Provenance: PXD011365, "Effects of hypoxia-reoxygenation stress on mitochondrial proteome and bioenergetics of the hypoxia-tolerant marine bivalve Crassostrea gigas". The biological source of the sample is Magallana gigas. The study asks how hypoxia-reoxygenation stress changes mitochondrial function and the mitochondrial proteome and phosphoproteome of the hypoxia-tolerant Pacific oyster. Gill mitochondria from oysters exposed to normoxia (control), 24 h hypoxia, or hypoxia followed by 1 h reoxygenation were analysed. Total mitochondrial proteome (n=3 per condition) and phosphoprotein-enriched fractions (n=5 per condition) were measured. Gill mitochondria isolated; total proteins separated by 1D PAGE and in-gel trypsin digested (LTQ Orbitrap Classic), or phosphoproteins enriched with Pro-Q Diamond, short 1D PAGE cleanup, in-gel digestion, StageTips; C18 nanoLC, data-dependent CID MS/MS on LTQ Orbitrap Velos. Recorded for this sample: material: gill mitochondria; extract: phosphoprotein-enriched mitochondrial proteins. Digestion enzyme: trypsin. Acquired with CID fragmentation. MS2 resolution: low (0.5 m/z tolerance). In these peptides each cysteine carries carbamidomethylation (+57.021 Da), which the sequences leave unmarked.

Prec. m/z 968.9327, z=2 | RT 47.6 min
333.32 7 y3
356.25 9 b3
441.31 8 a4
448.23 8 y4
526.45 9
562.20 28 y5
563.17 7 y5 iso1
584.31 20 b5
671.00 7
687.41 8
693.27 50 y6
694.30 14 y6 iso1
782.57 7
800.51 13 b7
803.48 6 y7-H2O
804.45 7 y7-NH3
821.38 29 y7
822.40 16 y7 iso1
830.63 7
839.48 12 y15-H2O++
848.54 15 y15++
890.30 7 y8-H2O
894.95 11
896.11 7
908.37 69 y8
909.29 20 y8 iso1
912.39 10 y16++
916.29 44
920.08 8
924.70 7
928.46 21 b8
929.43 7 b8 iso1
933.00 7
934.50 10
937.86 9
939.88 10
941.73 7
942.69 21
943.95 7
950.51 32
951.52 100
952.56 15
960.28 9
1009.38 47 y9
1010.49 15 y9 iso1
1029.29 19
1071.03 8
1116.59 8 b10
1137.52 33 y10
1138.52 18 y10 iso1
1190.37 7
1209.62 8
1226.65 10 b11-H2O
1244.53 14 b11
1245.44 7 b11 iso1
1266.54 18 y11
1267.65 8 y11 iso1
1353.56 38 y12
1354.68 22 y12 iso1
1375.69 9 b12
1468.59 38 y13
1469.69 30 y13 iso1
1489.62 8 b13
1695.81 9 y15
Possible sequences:
1) LQNIDSEQTSQMNDSAR [0.99]
Elemental formula: C75H125N25O33S | Theoretical neutral mass: 1935.8592 Da | Error: -4.3 ppm | Matched intensity: 65% | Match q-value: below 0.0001 | Observed mass: 1935.851 Da | Order taken from the database: S15-R17